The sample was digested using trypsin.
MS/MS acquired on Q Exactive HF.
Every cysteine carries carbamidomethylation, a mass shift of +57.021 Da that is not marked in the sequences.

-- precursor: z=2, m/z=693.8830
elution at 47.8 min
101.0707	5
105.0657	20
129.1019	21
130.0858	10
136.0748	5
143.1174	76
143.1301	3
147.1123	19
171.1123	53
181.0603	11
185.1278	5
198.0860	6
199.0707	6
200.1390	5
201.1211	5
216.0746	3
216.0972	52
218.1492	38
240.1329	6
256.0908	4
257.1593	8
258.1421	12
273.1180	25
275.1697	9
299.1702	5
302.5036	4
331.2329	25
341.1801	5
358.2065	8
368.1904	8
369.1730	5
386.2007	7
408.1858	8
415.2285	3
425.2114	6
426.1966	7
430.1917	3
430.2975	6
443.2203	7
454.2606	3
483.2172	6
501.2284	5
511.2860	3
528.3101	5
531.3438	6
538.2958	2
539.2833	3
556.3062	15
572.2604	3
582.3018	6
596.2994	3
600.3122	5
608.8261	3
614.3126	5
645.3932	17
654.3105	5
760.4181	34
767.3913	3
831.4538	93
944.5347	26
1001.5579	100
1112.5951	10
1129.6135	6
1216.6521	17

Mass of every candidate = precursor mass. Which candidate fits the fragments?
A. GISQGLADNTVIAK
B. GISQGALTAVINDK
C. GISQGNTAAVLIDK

GISQGLADNTVIAK, candidate A. b and y ions matched in the spectrum: 18 for A, 11 for B and 10 for C.

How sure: 99%
Fragment annotation: [(101.07, "immonium Q"), (129.10, "y(1)-H2O"), (130.09, "y(1)-NH3"), (143.12, "a(2)"), (147.11, "y(1)"), (171.11, "b(2)"), (185.13, "internal-LA"), (198.09, "internal-SQ-H2O"), (200.14, "y(2)-H2O"), (201.12, "y(2)-NH3"), (216.10, "internal-SQ"), (218.15, "y(2)"), (240.13, "b(3)-H2O"), (258.14, "b(3)"), (273.12, "internal-SQG"), (299.17, "internal-QGL"), (331.23, "y(3)"), (358.21, "a(4)"), (368.19, "b(4)-H2O"), (369.17, "b(4)-NH3"), (386.20, "b(4)"), (415.23, "a(5)"), (425.21, "b(5)-H2O"), (426.20, "b(5)-NH3"), (430.19, "internal-DNTV"), (430.30, "y(4)"), (443.22, "b(5)"), (528.31, "a(6)"), (531.34, "y(5)"), (538.30, "b(6)-H2O"), (539.28, "b(6)-NH3"), (556.31, "b(6)"), (600.31, "y(12)-NH3++"), (608.83, "y(12)++"), (645.39, "y(6)"), (760.42, "y(7)"), (831.45, "y(8)"), (944.53, "y(9)"), (1001.56, "y(10)"), (1112.60, "y(11)-NH3"), (1129.61, "y(11)"), (1216.65, "y(12)")]